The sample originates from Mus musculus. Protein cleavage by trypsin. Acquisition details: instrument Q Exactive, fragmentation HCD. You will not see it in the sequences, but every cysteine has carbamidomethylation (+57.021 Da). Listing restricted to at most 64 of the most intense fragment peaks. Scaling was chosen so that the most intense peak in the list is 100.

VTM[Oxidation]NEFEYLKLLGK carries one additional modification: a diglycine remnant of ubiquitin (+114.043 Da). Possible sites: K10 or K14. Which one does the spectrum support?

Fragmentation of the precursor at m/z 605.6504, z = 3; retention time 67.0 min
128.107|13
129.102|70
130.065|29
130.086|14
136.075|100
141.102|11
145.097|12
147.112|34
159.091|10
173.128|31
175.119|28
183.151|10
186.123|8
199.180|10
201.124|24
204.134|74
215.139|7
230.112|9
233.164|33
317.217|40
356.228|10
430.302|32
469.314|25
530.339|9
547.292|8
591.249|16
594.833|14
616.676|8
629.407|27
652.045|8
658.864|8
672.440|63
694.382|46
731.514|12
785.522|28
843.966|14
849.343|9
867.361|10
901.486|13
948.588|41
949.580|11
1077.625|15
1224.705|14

The fragment evidence, y1 at 147.112, y2 at 204.134 and y3 at 317.217, agrees with K10 but not with K14. The peptide is VTM[Oxidation]NEFEYLK[GG]LLGK; the site is K10.

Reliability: secure
Interpreted peaks:
m/z 129.10: y1-H2O
m/z 130.09: y1-NH3
m/z 136.08: imm(Y)
m/z 147.11: y1
m/z 173.13: a2
m/z 186.12: y2-H2O
m/z 201.12: b2
m/z 204.13: y2
m/z 317.22: y3
m/z 356.23: int(LK[GG])
m/z 430.30: y4
m/z 469.31: int(LK[GG]L)
m/z 591.25: b5
m/z 672.44: y5
m/z 785.52: y6
m/z 849.34: b7-H2O
m/z 867.36: b7
m/z 948.59: y7
m/z 1077.63: y8
m/z 1224.71: y9